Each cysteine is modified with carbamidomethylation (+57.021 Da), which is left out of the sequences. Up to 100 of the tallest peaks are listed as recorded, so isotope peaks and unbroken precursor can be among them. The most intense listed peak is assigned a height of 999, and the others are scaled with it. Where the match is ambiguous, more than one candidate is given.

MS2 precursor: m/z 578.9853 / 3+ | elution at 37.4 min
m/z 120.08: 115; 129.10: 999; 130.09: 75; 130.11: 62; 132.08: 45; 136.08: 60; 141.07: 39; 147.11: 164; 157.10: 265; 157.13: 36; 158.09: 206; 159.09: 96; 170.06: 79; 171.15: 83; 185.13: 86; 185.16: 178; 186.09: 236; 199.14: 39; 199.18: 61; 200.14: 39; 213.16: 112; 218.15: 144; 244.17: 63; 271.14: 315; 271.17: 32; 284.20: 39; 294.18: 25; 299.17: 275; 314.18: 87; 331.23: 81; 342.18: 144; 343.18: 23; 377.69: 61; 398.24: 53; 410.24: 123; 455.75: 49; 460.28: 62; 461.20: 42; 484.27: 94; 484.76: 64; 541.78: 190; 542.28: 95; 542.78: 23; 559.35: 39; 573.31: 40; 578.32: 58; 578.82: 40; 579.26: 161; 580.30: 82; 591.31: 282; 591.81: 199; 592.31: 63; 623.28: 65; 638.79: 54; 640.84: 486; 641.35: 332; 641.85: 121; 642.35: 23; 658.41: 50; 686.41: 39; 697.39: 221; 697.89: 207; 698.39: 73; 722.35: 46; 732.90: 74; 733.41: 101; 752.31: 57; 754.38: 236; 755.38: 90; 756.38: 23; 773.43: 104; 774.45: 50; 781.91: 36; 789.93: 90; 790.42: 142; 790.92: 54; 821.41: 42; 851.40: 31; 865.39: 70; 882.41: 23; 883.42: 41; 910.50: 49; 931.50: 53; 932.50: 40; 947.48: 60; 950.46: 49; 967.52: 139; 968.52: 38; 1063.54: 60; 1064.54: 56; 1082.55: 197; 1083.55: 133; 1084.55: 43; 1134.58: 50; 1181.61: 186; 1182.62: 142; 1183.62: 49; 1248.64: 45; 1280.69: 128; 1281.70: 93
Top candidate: GVNAIVVDGHDVVELAK - 0.99
Elemental formula: C76H127N21O25
Precursor mass error: +1.7 ppm
Intensity explained: 74%
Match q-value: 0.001
Protein match: transketolase (NEZAVI_LOCUS4462, A0A9P0EC84)
Residues: 206-222
Measured neutral mass: 1733.934 Da
Cleavage: one end was not made by the enzyme
Stretches of unproven order: G1-V2
Peak identities: 129.10 -> a2 | 130.09 -> y1-NH3 | 130.11 -> a2 iso1 | 147.11 -> y1 | 157.10 -> b2 | 157.13 -> AI-CO internal | 158.09 -> NA-CO internal | 171.15 -> VV-CO internal | 185.13 -> AI internal | 185.16 -> IV-CO internal | 186.09 -> NA internal | 199.14 -> VV internal | 200.14 -> y2-H2O | 213.16 -> IV internal | 218.15 -> y2 | 271.14 -> b3 | 271.17 -> y5-H2O²⁺ | 284.20 -> AIV internal | 299.17 -> NAI internal | 314.18 -> a4 | 331.23 -> y3 | 342.18 -> b4 | 343.18 -> b4 iso1 | 398.24 -> VNAI internal | 455.75 -> y8²⁺ | 460.28 -> y4 | 484.27 -> y9²⁺ | 484.76 -> y9²⁺ iso1 | 541.78 -> y10²⁺ | 542.28 -> y10²⁺ iso1 | 542.78 -> y10²⁺ iso2 | 559.35 -> y5 | 573.31 -> precursor-NH3³⁺ | 591.31 -> y11²⁺ | 591.81 -> y11²⁺ iso1 | 592.31 -> y11²⁺ iso2 | 640.84 -> y12²⁺ | 641.35 -> y12²⁺ iso1 | 641.85 -> y12²⁺ iso2 | 642.35 -> y12²⁺ iso3 | 658.41 -> y6 | 697.39 -> y13²⁺ | 697.89 -> y13²⁺ iso1 | 698.39 -> y13²⁺ iso2 | 732.90 -> y14²⁺ | 773.43 -> y7 | 789.93 -> y15²⁺ | 910.50 -> y8 | 967.52 -> y9 | 968.52 -> y9 iso1 | 1082.55 -> y10 | 1083.55 -> y10 iso1 | 1084.55 -> y10 iso2 | 1181.61 -> y11 | 1182.62 -> y11 iso1 | 1183.62 -> y11 iso2 | 1280.69 -> y12 | 1281.70 -> y12 iso1

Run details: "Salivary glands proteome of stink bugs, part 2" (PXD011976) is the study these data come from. Origin (species): Nezara viridula. Sample conditions: material: salivary glands; sex and stage: mature female; extract: soluble protein extract, trypsin digest. Protein digestion was performed with trypsin. Acquisition was done on Q Exactive Plus.